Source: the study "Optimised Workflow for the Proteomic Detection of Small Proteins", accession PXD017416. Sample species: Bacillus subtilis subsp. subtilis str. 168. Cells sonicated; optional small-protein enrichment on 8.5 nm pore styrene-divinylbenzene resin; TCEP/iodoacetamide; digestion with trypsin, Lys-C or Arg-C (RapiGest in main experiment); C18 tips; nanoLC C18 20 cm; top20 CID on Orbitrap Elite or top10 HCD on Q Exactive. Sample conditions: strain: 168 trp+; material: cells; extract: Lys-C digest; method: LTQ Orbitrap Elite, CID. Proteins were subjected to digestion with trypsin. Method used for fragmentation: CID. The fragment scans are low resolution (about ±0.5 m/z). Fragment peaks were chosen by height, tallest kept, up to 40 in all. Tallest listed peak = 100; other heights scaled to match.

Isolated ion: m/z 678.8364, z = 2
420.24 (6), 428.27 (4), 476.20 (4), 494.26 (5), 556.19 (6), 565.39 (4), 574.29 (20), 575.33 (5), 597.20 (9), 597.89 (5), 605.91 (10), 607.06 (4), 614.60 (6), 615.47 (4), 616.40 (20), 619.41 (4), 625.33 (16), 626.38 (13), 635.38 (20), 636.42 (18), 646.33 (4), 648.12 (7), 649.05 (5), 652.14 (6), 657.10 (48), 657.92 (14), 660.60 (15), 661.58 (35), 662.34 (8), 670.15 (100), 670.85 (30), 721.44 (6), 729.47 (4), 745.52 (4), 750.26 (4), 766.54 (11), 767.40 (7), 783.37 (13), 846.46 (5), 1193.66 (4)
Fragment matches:
420.24,y4
574.29,y6
721.44,y7
783.37,b6
605.91,b11(2+)
619.41,b5-17
766.54,b6-17
1193.66,b11-17
670.15,p-18(2+)
575.33,y6 13C
767.40,b6-17 13C
Interpretation: [+43.0058]-RIEGHFPGASDK 30%